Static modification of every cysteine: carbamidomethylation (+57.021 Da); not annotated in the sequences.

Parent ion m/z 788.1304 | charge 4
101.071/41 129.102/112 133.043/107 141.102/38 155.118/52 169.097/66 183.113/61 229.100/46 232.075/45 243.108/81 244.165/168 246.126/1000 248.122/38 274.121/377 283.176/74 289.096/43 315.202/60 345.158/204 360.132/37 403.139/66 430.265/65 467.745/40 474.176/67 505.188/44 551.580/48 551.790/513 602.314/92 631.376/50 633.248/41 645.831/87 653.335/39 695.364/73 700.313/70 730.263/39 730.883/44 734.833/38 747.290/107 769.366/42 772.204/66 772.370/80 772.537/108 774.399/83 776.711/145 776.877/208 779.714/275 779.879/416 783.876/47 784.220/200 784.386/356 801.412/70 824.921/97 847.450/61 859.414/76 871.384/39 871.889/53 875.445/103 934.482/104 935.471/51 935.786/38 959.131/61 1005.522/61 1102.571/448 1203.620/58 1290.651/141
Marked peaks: 101.071 Imm-Q | 129.102 y_1-H2O | 133.043 a_1 | 141.102 int. PA-CO | 169.097 int. PA | 232.075 int. AC | 243.108 int. QN | 244.165 y_2 | 246.126 a_2 | 274.121 b_2 | 283.176 int. PGK | 289.096 int. CQ | 315.202 y_3 | 345.158 b_3 | 360.132 int. ACQ | 403.139 int. CQN | 467.745 y_9^2+ | 474.176 int. ACQN | 505.188 b_4 | 551.790 y_11^2+ | 602.314 y_12^2+ | 631.376 y_6 | 633.248 b_5 | 645.831 y_13^2+ | 653.335 int. PGKQNQ | 695.364 y_14^2+ | 700.313 b_12^2+ | 730.263 b_6-NH3 | 730.883 y_15^2+ | 747.290 b_6 | 774.399 y_16^2+ | 801.412 y_24^3+ | 824.921 y_17^2+ | 847.450 y_8 | 871.384 b_16-H2O^2+ | 871.889 b_16-NH3^2+ | 875.445 y_18^2+ | 934.482 y_9 | 959.131 y_28^3+ | 1005.522 y_10 | 1102.571 y_11 | 1203.620 y_12 | 1290.651 y_13
ID: CIACQNPGKQNQTTSAVSTPASSETSKAPK at M+1
Probability correct: 0.90
Runners-up: n/a
Elemental formula: C127H214N40O49S2
Monoisotopic mass: 3147.4925 Da
Order not shown by the fragments: C1-I2, P7-Q12, S23-E24, T25-K27, P29-K30

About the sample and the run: Source organism: Homo sapiens. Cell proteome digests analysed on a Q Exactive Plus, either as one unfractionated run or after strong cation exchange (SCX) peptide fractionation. Enzyme used for proteolysis: trypsin. Precursor fragmentation: HCD.